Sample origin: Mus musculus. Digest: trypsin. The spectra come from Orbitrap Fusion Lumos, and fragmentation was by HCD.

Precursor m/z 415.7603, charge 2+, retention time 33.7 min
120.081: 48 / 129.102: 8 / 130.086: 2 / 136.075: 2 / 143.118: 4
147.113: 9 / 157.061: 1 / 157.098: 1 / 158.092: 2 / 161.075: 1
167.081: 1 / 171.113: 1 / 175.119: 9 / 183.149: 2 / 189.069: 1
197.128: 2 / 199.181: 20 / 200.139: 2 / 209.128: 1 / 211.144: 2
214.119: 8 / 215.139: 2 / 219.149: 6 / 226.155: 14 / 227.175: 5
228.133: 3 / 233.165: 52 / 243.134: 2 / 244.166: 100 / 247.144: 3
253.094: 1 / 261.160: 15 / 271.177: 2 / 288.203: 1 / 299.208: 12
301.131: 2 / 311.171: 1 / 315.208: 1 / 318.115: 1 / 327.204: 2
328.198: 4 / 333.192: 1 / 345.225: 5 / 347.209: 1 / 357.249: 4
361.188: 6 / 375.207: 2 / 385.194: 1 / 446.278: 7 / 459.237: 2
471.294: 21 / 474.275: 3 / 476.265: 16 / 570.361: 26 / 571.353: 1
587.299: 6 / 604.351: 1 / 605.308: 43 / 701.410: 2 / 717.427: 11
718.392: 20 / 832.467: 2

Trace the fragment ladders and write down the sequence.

Taking the precursor at m/z 415.7603 with its charge of 2+, we get a neutral mass of 829.506 Da.

Stepping through the y ions from the C-terminus, beginning from water plus a proton (19.018):
y1 147.113: +128.095 = K
y2 244.166: +97.053 = P
y3 357.249: +113.083 = L/I
y? 471.294: +114.045 = maybe N, or G + G
y? 570.361: +99.067 = V
y? 717.427: +147.066 = F
Taking the last y ion from MH+ leaves 113.09 = L/I

Series: b; read from: N-terminus; start: a proton (1.007):
b2 261.160: +260.153 = a gap that may be F + L/I (this step gives no order)
b? 474.275: +213.115 = a gap that may be G + R, or N + V (this step gives no order)
Delta (MH+ - H2O - last b): 338.23 = a stretch of undetermined residues

The steps fix LFV(114.045 Da)LPK, where a mass stands for residues that they leave open. I and L are not distinguished.

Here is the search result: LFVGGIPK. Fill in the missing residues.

114.045: GG, 114.043 by calculation
Calculated mass 829.506 Da; observed 829.506 Da.

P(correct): 99%
Peak labels:
imm F 120.081
y1-H2O 129.102
y1-NH3 130.086
internal GI-CO 143.118
y1 147.113
internal VG 157.098
internal GI 171.113
internal IP-CO 183.149
internal IP 211.144
internal VGG 214.119
internal FV-CO 219.149
y2-H2O 226.155
internal GGI 228.133
a2 233.165
y2 244.166
internal FV 247.144
b2 261.160
internal VGGI 327.204
y3 357.249
internal FVGG 361.188
a5 446.278
y5 471.294
b5 474.275
y6 570.361
y7 717.427
Further peaks fit a co-eluting peptide: LLEMGLR [z=2] - y1 175.119, b2 227.175, y2 288.203, y3 345.225, y4 476.265, y5 605.308, y6 718.392